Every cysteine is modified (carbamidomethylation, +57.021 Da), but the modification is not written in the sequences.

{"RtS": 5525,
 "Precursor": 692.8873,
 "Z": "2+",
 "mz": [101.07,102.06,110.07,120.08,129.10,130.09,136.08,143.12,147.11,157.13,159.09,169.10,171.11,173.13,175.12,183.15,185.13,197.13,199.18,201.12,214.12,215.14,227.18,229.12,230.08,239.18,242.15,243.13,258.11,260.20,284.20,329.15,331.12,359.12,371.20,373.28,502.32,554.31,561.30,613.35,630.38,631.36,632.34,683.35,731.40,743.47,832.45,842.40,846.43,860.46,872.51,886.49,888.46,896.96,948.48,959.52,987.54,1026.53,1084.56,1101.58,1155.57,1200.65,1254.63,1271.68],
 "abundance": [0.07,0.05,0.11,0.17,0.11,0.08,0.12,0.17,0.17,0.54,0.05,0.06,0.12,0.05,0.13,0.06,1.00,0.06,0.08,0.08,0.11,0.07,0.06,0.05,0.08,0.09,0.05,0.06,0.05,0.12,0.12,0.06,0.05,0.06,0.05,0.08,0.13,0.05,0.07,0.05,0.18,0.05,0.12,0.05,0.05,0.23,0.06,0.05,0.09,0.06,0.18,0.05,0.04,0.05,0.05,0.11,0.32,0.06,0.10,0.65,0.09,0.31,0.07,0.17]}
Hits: {"IAVNDELQELLK": "almost certain, 99%"}
Calculated monoisotopic mass: 1383.7609 Da; Protein match: Ribosomal RNA small subunit methyltransferase H (rsmH, A0A3G8M4U3); Protein positions: 246-257; Observed mass: 1383.760 Da
Assigned peaks: b2 185.13 | y9 1101.58 | a2 157.13 | y8 987.54 | y10 1200.65 | y6 743.47 | y5 630.38 | y7 872.51 | y1 147.11 | int. AV-CO 143.12 | y11 1271.68 | y4 502.32 | y2 260.20 | int. AV 171.11 | b3 284.20 | int. VN 214.12 | y1-H2O 129.10 | y9-NH3 1084.56 | int. ND 230.08 | y3 373.28 | int. LL-CO 199.18 | y1-NH3 130.09 | int. EL-CO 215.14 | imm(Q) 101.07 | int. LL 227.18 | int. EL 243.13 | int. VND 329.15 | int. NDE 359.12 | imm(E) 102.06 | int. QE 258.11 | y5-NH3 613.35 | int. LQ 242.15
Probably mixed in: LAALHPQEVISDQLVETELEHEIR/4 at m/z 693.11, with y1 175.12 | y4 554.31 | y5 683.35 | b8 860.46 | y8 1026.53 | y9 1155.57 | y10 1254.63

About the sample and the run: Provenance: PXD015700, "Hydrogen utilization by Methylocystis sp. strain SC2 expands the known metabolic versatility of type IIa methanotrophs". The sample was sourced from Methylocystis hydrogenophila. The sample: strain: SC2; material: cells. Proteolysis was carried out with trypsin. Acquisition instrument: Q Exactive.